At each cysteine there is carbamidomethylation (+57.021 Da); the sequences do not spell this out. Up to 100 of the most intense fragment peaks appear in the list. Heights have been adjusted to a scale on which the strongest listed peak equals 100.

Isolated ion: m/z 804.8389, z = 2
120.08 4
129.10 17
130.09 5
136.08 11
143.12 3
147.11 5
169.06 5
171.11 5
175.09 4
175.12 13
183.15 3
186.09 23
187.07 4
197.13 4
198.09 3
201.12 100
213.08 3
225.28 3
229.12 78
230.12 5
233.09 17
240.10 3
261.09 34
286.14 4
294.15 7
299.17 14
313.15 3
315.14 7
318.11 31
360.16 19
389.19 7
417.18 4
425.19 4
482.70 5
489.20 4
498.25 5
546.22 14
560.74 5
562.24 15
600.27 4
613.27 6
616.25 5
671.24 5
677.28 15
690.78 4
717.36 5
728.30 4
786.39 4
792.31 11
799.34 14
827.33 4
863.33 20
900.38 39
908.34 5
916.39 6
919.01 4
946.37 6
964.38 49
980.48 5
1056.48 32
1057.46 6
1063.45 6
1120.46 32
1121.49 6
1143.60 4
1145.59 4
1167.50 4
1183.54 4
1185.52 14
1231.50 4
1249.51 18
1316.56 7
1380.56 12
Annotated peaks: {"147.11": "y1 +K", "294.15": "y2 +M(+15.99)", "425.19": "y3 +M", "562.24": "y4 +H", "677.28": "y5 +D", "792.31": "y6 +D", "863.33": "y7 +A", "964.38": "y8 +T", "482.70": "y8^2", "1063.45": "y9 +V", "1120.46": "y10 +G", "560.74": "y10^2", "1249.51": "y11 +E", "1380.56": "y12 +M", "690.78": "y12^2", "229.12": "b2 +DI", "360.16": "b3 +M", "489.20": "b4 +E", "546.22": "b5 +G", "129.10": "y1-H2O", "130.09": "y1-NH3", "498.25": "y4-CH4SO", "613.27": "y5-CH4SO", "728.30": "y6-CH4SO", "799.34": "y7-CH4SO", "900.38": "y8-CH4SO", "946.37": "y8-H2O", "1056.48": "y10-CH4SO", "1185.52": "y11-CH4SO", "1231.50": "y11-H2O", "616.25": "y11-H2O^2", "1316.56": "y12-CH4SO", "201.12": "a2", "169.06": "int(EG-H2O)", "187.07": "int(EG)", "233.09": "int(ME-CO)", "261.09": "int(ME)", "286.14": "int(EGV)", "318.11": "int(MEG)", "417.18": "int(MEGV)"}
Assignment: DIMEGVTADDHMM(+15.99)K
Confidence: 0.95
PTMs: oxidation on M13
Molecular formula: C64H105N17O25S3
Calculated monoisotopic mass: 1607.6630 Da
Precursor error: +0.2 ppm
Share of listed intensity explained: 78%
Bonds covered: 12 of 13
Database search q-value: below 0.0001
Measured neutral mass: 1607.663 Da
Order taken from the database: D1-I2

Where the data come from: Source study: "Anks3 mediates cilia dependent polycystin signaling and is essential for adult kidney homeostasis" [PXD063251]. Taxon: Mus musculus. Recorded for this sample: strain: Pkd1 flox/flox; Pax8rtTA; TetOCre; material: primary kidney cell culture; extract: anti-Anks3 immunoprecipitate, 75 kDa gel band. Cleaved with trypsin. These spectra were measured on Q Exactive Plus.